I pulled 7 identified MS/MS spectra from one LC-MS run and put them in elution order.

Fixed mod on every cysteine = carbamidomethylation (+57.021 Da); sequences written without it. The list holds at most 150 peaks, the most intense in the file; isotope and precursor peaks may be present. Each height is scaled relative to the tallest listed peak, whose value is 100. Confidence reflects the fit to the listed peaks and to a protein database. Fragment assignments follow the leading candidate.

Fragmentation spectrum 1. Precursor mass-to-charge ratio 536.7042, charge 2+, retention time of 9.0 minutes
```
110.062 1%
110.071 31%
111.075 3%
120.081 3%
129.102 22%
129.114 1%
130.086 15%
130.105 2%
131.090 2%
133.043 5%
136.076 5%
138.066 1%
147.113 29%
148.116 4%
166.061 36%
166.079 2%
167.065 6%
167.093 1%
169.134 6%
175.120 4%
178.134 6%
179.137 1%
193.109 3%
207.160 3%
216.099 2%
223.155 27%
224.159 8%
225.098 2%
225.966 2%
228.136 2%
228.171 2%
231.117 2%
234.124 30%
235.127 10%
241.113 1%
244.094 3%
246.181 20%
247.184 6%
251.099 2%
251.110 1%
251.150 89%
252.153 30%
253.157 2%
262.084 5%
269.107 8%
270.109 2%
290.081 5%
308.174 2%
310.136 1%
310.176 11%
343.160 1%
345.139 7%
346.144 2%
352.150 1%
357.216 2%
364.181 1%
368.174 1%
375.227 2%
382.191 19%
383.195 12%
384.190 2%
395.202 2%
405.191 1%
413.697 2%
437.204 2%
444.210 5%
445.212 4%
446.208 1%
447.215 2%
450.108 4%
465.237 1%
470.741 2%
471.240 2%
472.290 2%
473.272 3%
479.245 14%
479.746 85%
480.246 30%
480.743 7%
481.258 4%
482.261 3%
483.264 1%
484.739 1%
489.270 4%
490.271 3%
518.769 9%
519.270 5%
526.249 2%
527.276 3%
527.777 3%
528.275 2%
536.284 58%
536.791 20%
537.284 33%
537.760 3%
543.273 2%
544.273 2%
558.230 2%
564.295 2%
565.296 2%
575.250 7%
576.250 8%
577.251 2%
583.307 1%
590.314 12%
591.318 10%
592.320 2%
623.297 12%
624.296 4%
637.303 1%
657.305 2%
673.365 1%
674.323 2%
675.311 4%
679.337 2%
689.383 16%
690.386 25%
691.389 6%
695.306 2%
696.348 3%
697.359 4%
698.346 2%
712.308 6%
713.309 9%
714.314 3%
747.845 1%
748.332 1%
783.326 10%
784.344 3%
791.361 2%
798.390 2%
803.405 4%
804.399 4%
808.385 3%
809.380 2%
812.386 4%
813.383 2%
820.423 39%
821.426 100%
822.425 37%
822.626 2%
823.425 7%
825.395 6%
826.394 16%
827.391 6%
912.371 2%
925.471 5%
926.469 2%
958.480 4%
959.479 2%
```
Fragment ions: {"129.114": "immonium R", "133.043": "a1", "136.076": "immonium Y", "175.120": "y1", "262.084": "a2", "290.081": "b2", "395.202": "y3", "450.108": "b3", "526.249": "y4", "623.297": "y5", "624.296": "y5 isotope", "783.326": "y6", "912.371": "y7"}
Best candidate: CECPMGYR (prob. 0.90)
Calculated mass: 1071.3936 Da; Explained intensity: 5%; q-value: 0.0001
Further peaks fit a co-eluting peptide: LHMVTNEVK (2+, m/z 535.79): y1 147.113, y2 246.181, b2 251.150, y3 375.227, b3 382.191, b4 481.258, y4 489.270, y5 590.314, y6 689.383, b6 696.348, y7 820.423, b7 825.395

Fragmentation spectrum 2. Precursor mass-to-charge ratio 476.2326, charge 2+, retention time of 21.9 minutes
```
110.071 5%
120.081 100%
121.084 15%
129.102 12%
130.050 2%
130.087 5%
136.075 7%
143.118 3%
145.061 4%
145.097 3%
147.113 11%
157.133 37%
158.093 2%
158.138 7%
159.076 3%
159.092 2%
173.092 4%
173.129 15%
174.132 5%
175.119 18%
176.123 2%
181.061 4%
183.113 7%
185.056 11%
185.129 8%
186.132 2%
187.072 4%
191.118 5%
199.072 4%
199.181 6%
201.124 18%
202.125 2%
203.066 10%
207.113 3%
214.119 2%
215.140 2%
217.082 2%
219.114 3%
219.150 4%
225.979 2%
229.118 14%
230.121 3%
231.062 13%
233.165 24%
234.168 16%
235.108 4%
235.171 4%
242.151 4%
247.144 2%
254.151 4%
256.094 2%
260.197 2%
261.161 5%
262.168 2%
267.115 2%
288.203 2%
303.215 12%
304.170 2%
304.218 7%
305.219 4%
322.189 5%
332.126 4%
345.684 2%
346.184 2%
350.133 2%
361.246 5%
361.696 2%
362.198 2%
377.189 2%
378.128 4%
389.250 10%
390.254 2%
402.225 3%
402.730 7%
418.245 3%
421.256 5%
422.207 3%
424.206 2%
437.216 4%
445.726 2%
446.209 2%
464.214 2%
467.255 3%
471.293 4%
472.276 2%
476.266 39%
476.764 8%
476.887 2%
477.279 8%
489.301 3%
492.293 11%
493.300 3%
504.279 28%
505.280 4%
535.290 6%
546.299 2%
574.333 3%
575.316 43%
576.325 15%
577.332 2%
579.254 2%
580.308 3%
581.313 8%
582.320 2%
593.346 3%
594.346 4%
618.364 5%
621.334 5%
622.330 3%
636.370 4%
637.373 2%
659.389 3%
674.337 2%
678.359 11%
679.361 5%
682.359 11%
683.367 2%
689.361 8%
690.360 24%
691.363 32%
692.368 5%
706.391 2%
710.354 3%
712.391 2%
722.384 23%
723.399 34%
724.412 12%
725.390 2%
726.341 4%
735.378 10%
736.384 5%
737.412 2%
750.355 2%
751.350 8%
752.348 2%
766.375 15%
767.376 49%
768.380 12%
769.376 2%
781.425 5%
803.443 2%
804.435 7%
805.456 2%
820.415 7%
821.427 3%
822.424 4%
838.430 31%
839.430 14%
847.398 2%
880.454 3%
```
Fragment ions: {"120.081": "immonium F", "121.084": "immonium F isotope", "130.050": "b1", "158.093": "y1-NH3", "175.119": "y1", "176.123": "y1 isotope", "199.072": "b2-H2O", "217.082": "b2", "256.094": "b3-H2O", "322.189": "y2", "421.256": "y3", "492.293": "y4", "493.300": "y4 isotope", "621.334": "y5", "678.359": "y6", "679.361": "y6 isotope", "735.378": "y7", "736.384": "y7 isotope"}
Best candidate: (+42.01)-SSGGEAVFR (prob. 0.99)
Calculated mass: 950.4458 Da; Explained intensity: 18%; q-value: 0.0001

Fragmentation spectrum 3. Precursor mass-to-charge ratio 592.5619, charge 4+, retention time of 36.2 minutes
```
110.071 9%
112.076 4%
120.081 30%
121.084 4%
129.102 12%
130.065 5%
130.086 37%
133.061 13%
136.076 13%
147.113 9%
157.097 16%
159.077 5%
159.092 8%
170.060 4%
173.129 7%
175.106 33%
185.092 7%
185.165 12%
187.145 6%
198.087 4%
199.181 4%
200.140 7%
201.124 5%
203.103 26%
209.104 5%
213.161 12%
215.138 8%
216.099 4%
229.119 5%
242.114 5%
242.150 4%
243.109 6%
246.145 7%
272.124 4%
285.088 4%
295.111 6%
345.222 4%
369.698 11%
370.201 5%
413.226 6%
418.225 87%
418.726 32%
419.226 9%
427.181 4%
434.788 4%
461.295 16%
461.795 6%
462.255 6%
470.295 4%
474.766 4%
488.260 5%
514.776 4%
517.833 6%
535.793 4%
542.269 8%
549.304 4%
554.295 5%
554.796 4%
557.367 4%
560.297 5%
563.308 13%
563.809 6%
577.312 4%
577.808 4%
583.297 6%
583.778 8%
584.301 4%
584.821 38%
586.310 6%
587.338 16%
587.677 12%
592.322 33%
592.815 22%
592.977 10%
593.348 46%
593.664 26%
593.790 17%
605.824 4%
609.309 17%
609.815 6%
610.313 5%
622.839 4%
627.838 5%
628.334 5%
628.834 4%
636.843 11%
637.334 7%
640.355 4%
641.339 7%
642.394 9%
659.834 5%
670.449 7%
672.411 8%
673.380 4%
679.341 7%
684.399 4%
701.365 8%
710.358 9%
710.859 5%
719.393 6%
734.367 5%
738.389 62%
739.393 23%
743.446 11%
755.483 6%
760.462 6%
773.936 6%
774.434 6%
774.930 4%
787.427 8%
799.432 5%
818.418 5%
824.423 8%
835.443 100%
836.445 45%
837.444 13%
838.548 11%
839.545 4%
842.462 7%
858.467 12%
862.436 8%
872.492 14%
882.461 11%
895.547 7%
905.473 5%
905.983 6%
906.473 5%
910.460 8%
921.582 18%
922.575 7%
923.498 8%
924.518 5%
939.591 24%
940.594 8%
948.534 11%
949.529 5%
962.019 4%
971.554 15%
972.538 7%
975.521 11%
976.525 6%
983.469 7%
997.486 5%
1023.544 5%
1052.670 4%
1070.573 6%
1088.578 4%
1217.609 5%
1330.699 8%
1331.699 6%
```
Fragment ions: {"110.071": "immonium H", "120.081": "immonium F", "121.084": "immonium F isotope", "159.077": "int TG", "175.106": "a2", "185.092": "b2-H2O", "198.087": "int TGG-H2O", "201.124": "int VE-CO", "203.103": "b2", "216.099": "int TGG", "229.119": "int VE", "242.114": "b3-H2O", "242.150": "int QI", "243.109": "int GGQ", "295.111": "int FM(+15.99)", "369.698": "y6++", "370.201": "y6++ isotope", "413.226": "y3", "418.225": "y7++", "418.726": "y7++ isotope", "419.226": "y7++ 2nd isotope", "474.766": "y8++", "542.269": "y4", "554.295": "b11-H2O++", "554.796": "b11-H2O++ isotope", "563.308": "b11++", "563.809": "b11++ isotope", "627.838": "b12-H2O++", "628.334": "b12-H2O++ isotope", "628.834": "b12-H2O++ 2nd isotope", "636.843": "b12++", "641.339": "y5", "710.358": "b13++", "710.859": "b13++ isotope", "738.389": "y6", "739.393": "y6 isotope", "818.418": "y7-NH3", "835.443": "y7", "836.445": "y7 isotope", "837.444": "y7 2nd isotope", "905.473": "y15++", "948.534": "y8", "949.529": "y8 isotope", "962.019": "y16++"}
Best candidate: TTGGQIQRPSVFM(+15.99)LPPVEHTR (prob. 0.99)
Calculated mass: 2366.2165 Da; Explained intensity: 41%; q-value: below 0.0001; From protein: Ig-like domain-containing protein (A0A8D3AFN8); Location: 452-472
Further peaks fit a co-eluting peptide: EELRPVGELILRPEK (3+, m/z 593.34): y1 147.113, y5 642.394, y6 755.483, b8 910.460, b9 1023.544

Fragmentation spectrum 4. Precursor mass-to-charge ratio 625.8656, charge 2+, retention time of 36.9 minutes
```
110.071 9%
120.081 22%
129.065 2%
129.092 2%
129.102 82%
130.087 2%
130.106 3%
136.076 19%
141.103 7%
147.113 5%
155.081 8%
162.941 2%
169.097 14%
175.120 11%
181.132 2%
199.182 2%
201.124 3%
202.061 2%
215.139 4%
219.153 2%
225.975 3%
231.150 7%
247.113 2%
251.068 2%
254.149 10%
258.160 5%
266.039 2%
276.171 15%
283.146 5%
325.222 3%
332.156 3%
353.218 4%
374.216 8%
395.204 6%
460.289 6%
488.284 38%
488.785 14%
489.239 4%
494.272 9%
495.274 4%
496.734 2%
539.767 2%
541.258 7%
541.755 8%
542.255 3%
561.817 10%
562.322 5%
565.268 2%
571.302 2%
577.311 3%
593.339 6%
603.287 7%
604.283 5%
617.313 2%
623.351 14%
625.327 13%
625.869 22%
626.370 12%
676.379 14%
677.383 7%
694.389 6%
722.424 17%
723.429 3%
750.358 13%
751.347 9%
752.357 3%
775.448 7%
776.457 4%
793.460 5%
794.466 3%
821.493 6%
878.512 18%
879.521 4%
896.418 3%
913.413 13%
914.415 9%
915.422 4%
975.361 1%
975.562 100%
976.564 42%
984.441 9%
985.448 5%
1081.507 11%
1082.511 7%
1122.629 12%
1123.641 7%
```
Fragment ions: {"120.081": "immonium F", "136.076": "immonium Y", "155.081": "int PG", "175.120": "y1", "215.139": "int LT", "254.149": "int PGV", "258.160": "b2-H2O", "276.171": "b2", "353.218": "int PGVV", "460.289": "y4", "488.284": "y9++", "488.785": "y9++ isotope", "561.817": "y10++", "562.322": "y10++ isotope", "623.351": "y5", "625.869": "p++", "626.370": "p++ isotope", "722.424": "y6", "723.429": "y6 isotope", "821.493": "y7", "878.512": "y8", "879.521": "y8 isotope", "975.562": "y9", "976.564": "y9 isotope", "1122.629": "y10", "1123.641": "y10 isotope"}
Best candidate: KFPGVVYLTAR (prob. 0.99)
Calculated mass: 1249.7183 Da; Explained intensity: 52%; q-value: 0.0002
Further peaks fit a co-eluting peptide: VSHAVVTVPAYFNDAQR (3+, m/z 625.32): y3 374.216, b4 395.204, y4 489.239, b5 494.272, b6 593.339, y5 603.287, b7 694.389, y6 750.358, b8 793.460, y7 913.413, y9 1081.507

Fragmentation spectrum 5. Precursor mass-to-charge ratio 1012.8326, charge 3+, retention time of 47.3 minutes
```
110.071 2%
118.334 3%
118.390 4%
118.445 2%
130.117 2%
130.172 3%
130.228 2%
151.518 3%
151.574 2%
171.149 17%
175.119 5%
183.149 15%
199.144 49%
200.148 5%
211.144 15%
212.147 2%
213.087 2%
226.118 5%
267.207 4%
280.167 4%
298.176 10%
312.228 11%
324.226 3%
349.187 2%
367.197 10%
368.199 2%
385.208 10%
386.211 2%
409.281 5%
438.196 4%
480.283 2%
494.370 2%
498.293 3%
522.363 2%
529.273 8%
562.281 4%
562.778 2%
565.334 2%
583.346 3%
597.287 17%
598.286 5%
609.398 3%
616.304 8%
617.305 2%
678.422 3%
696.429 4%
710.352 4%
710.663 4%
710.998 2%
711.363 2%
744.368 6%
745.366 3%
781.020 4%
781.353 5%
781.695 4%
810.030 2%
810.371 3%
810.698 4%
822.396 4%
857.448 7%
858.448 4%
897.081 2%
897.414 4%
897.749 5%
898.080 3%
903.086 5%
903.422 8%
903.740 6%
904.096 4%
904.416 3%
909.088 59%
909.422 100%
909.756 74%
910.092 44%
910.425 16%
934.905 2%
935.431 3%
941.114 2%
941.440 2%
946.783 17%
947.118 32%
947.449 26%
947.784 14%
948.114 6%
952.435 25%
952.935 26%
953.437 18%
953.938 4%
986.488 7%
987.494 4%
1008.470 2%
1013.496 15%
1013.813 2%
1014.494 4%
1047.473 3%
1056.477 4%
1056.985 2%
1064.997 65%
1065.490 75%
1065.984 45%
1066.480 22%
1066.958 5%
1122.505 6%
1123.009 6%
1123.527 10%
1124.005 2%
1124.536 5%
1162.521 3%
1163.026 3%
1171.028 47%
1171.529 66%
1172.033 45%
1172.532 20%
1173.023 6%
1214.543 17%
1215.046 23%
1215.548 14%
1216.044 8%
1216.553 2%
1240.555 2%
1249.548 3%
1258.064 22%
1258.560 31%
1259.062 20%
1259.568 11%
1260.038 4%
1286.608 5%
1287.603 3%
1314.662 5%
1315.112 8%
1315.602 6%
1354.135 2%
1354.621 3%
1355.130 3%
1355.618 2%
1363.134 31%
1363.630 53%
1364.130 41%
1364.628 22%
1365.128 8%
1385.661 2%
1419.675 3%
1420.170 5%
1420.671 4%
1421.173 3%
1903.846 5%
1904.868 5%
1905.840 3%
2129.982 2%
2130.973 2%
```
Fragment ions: {"110.071": "immonium H", "171.149": "a2", "175.119": "y1", "183.149": "int LP-CO", "199.144": "b2", "200.148": "b2 isotope", "211.144": "int LP", "212.147": "int LP isotope", "213.087": "int PD", "226.118": "int PQ", "280.167": "int PLS-H2O", "298.176": "int PLS", "312.228": "b3", "324.226": "int LPL", "385.208": "int PLSS", "386.211": "int PLSS isotope", "409.281": "b4", "438.196": "int PDPQ", "494.370": "a5", "522.363": "b5", "529.273": "y5", "562.281": "y10++", "562.778": "y10++ isotope", "597.287": "int PLSSPD", "598.286": "int PLSSPD isotope", "609.398": "b6", "616.304": "y6", "617.305": "y6 isotope", "678.422": "b7-H2O", "696.429": "b7", "744.368": "y7", "745.366": "y7 isotope", "857.448": "y8", "858.448": "y8 isotope", "909.088": "y25+++", "909.422": "y25+++ isotope", "909.756": "y25+++ 2nd isotope", "910.092": "y25+++ 3rd isotope", "946.783": "y26+++", "947.118": "y26+++ isotope", "947.449": "y26+++ 2nd isotope", "947.784": "y26+++ 3rd isotope", "952.435": "y17++", "952.935": "y17++ isotope", "953.437": "y17++ 2nd isotope", "953.938": "y17++ 3rd isotope", "986.488": "y9", "987.494": "y9 isotope", "1056.477": "y19-NH3++", "1056.985": "y19-NH3++ isotope", "1064.997": "y19++", "1065.490": "y19++ isotope", "1065.984": "y19++ 2nd isotope", "1066.480": "y19++ 3rd isotope", "1122.505": "y20++", "1123.009": "y20++ isotope", "1162.521": "y21-NH3++", "1163.026": "y21-NH3++ isotope", "1171.028": "y21++", "1171.529": "y21++ isotope", "1172.033": "y21++ 2nd isotope", "1172.532": "y21++ 3rd isotope", "1214.543": "y22++", "1215.046": "y22++ isotope", "1215.548": "y22++ 2nd isotope", "1216.044": "y22++ 3rd isotope", "1249.548": "y23-NH3++", "1258.064": "y23++", "1258.560": "y23++ isotope", "1259.062": "y23++ 2nd isotope", "1259.568": "y23++ 3rd isotope", "1286.608": "y11", "1287.603": "y11 isotope", "1354.135": "y25-H2O++", "1354.621": "y25-NH3++", "1355.130": "y25-NH3++ isotope", "1363.134": "y25++", "1363.630": "y25++ isotope", "1364.130": "y25++ 2nd isotope", "1364.628": "y25++ 3rd isotope", "1419.675": "y26++", "1420.170": "y26++ isotope", "1420.671": "y26++ 2nd isotope", "1421.173": "y26++ 3rd isotope", "1903.846": "y17"}
Best candidate: VVLPLSSPDPQPSSSCVYHEIQSPGAER (prob. 0.99)
Calculated mass: 3035.4658 Da; Explained intensity: 84%; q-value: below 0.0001

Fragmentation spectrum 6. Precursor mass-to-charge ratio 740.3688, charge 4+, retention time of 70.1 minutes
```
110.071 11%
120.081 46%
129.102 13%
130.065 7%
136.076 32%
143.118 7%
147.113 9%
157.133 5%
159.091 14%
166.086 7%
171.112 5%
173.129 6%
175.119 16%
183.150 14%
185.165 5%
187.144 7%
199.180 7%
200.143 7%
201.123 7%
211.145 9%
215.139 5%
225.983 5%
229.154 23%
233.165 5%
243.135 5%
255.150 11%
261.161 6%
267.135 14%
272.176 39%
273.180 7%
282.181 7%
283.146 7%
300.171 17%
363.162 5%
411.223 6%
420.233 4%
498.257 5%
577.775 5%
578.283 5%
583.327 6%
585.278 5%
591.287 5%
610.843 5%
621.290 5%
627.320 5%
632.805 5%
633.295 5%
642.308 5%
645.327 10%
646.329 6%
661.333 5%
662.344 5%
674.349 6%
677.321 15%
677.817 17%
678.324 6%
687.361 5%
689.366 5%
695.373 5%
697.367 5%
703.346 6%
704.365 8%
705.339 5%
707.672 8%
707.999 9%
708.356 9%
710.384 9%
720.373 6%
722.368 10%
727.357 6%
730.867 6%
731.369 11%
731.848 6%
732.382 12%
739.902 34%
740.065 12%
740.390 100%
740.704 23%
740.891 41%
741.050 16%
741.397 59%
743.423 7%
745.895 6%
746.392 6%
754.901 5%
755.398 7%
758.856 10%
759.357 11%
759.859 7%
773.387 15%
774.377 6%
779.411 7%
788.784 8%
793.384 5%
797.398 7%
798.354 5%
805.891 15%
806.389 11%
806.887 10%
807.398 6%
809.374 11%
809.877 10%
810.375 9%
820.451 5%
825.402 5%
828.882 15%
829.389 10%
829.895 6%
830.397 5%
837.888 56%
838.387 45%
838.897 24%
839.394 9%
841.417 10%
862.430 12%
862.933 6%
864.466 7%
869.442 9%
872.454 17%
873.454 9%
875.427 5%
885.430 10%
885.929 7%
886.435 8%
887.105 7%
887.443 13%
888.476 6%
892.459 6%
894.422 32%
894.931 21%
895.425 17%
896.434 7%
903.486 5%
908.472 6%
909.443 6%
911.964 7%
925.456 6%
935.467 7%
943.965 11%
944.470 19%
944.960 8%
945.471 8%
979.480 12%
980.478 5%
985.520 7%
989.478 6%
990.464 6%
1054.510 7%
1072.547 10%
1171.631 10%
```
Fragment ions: {"110.071": "immonium H", "120.081": "immonium F", "136.076": "immonium Y", "143.118": "int IG-CO", "159.091": "immonium W", "171.112": "int IG", "175.119": "y1", "183.150": "int LP-CO", "211.145": "int LP", "255.150": "y4-NH3++", "272.176": "a2", "273.180": "a2 isotope", "282.181": "int PLA", "300.171": "b2", "411.223": "int PLAE", "498.257": "int PLAES", "577.775": "y10++", "583.327": "y5", "632.805": "y11-H2O++", "633.295": "y11-NH3++", "645.327": "int PLAESF", "646.329": "int PLAESF isotope", "677.321": "y12++", "677.817": "y12++ isotope", "678.324": "y12++ 2nd isotope", "710.384": "b6", "758.856": "y13++", "759.357": "y13++ isotope", "759.859": "y13++ 2nd isotope", "779.411": "b7-H2O", "793.384": "y21+++", "805.891": "y15-CH4SO++", "806.389": "y15-CH4SO++ isotope", "806.887": "y15-CH4SO++ 2nd isotope", "809.374": "y14++", "809.877": "y14++ isotope", "810.375": "y14++ 2nd isotope", "828.882": "y15-H2O++", "829.389": "y15-H2O++ isotope", "829.895": "y15-H2O++ 2nd isotope", "830.397": "y15-H2O++ 3rd isotope", "837.888": "y15++", "838.387": "y15++ isotope", "862.430": "y16-CH4SO++", "862.933": "y16-CH4SO++ isotope", "885.430": "y16-H2O++", "885.929": "y16-H2O++ isotope", "886.435": "y16-H2O++ 2nd isotope", "887.105": "y24+++", "887.443": "y24+++ isotope", "894.422": "y16++", "911.964": "y17-CH4SO++", "943.965": "y17++", "944.470": "y17++ isotope", "1072.547": "b9", "1171.631": "b10"}
Best candidate: WLPLAESFQVIGTYAQTEM(+15.99)GHGTHLR (prob. 0.90)
Calculated mass: 2957.4494 Da; Explained intensity: 44%; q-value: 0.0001; From protein: Acyl-coenzyme A oxidase (ACOX1, A0A8D3B5P3); Location: 123-148

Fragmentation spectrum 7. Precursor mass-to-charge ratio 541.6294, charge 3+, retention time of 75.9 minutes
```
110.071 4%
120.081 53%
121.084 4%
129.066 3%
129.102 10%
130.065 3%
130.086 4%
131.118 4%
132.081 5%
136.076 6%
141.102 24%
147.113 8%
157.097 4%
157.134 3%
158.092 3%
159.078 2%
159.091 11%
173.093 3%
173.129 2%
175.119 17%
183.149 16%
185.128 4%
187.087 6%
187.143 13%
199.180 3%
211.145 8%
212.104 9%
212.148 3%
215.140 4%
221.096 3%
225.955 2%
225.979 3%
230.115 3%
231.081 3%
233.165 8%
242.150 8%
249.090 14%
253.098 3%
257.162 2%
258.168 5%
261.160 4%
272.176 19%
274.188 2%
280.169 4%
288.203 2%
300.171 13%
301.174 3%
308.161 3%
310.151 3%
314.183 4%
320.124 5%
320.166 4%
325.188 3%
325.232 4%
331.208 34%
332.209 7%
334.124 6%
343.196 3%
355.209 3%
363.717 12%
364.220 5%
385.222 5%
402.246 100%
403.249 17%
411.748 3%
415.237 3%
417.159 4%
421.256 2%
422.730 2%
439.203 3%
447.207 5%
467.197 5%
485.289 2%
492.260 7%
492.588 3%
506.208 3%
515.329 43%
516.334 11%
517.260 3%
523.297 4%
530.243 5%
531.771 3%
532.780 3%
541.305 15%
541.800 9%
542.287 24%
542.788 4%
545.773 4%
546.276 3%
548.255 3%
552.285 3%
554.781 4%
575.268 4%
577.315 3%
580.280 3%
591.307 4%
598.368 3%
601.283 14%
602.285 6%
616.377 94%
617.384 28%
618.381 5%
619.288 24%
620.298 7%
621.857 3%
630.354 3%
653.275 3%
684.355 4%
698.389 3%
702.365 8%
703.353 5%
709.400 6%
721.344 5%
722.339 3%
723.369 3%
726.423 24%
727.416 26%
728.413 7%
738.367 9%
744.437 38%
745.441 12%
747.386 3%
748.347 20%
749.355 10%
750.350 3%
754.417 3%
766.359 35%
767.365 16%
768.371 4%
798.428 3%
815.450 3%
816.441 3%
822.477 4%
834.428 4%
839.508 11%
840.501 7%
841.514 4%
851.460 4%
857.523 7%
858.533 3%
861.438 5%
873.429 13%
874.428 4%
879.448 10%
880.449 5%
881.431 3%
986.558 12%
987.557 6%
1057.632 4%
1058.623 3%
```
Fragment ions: {"120.081": "immonium F", "121.084": "immonium F isotope", "129.066": "int AG", "129.102": "int GV-CO", "157.097": "int GV", "157.134": "int IA-CO", "158.092": "y1-NH3", "159.091": "immonium W", "173.093": "int TA", "175.119": "y1", "185.128": "int IA", "187.143": "int TI-CO", "212.104": "int QT-H2O", "215.140": "int TI", "221.096": "int M(+15.99)T-CO", "230.115": "int QT", "231.081": "int M(+15.99)T-H2O", "233.165": "int FL-CO", "242.150": "int LQ", "249.090": "int M(+15.99)T", "257.162": "y2-NH3", "258.168": "y5++", "261.160": "int FL", "272.176": "a2", "274.188": "y2", "300.171": "b2", "301.174": "b2 isotope", "314.183": "y3-NH3", "325.188": "int LQT-H2O", "331.208": "y3", "332.209": "y3 isotope", "334.124": "int WM(+15.99)", "343.196": "int LQT", "363.717": "y7-H2O++", "364.220": "y7-H2O++ isotope", "385.222": "y4-NH3", "402.246": "y4", "403.249": "y4 isotope", "447.207": "b3", "467.197": "int M(+15.99)TAF", "506.208": "int WM(+15.99)TA", "515.329": "y5", "516.334": "y5 isotope", "530.243": "b4-H2O", "548.255": "b4", "598.368": "y6-H2O", "601.283": "b5-H2O", "602.285": "b5-H2O isotope", "616.377": "y6", "617.384": "y6 isotope", "618.381": "y6 2nd isotope", "619.288": "b5", "702.365": "b6-CH4SO", "726.423": "y7-H2O", "727.416": "y7-NH3", "728.413": "y7-NH3 isotope", "738.367": "a6", "744.437": "y7", "745.441": "y7 isotope", "748.347": "b6-H2O", "749.355": "b6-H2O isotope", "766.359": "b6", "767.365": "b6 isotope", "768.371": "b6 2nd isotope", "815.450": "b7-CH4SO", "839.508": "y8-H2O", "840.501": "y8-NH3", "857.523": "y8", "858.533": "y8 isotope", "861.438": "b7-H2O", "879.448": "b7", "880.449": "b7 isotope"}
Best candidate: LWM(+15.99)TAFLQTIAGVR (prob. 0.99)
Calculated mass: 1621.8650 Da; Explained intensity: 71%; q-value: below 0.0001

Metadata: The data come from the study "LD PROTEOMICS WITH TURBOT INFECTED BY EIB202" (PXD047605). The sample was prepared from Scophthalmus maximus. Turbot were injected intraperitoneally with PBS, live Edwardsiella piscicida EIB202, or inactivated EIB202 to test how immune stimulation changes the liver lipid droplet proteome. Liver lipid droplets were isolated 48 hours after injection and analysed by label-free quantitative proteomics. Sample details: material: liver lipid droplets; time: 48 hours post-injection; treatment: PBS injection (control). The enzyme used for digestion was trypsin. Note that the data were acquired on Q Exactive HF with HCD fragmentation.